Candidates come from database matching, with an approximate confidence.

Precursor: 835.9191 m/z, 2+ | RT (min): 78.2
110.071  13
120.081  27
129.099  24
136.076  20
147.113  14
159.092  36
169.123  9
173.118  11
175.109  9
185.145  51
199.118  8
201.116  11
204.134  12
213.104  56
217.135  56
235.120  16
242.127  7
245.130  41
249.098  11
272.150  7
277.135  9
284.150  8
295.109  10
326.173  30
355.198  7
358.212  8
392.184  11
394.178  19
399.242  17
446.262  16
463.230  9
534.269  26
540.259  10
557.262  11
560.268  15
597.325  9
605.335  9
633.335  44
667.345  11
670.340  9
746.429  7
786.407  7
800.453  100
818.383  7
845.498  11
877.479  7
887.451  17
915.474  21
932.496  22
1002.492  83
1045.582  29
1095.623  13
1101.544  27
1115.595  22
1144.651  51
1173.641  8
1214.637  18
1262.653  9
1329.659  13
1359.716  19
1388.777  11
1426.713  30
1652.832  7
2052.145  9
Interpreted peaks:
y1	147.113
y6	786.407
y7	887.451
y8	1002.492
y9	1101.544
y10	1214.637
y11	1329.659
y12	1426.713
b2	245.130
a2	217.135
LPD internal	326.173
Imm-F	120.081
Imm-Y	136.076
Hits:
- MLPDLVDTFDTYIK (confidence 99%)
PTMs: none | Chemical formula: C77H119N15O24S | Theoretical neutral mass: 1669.8273 Da | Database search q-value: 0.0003 | Observed mass: 1669.824 Da

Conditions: The peptides come from proteins digested with trypsin.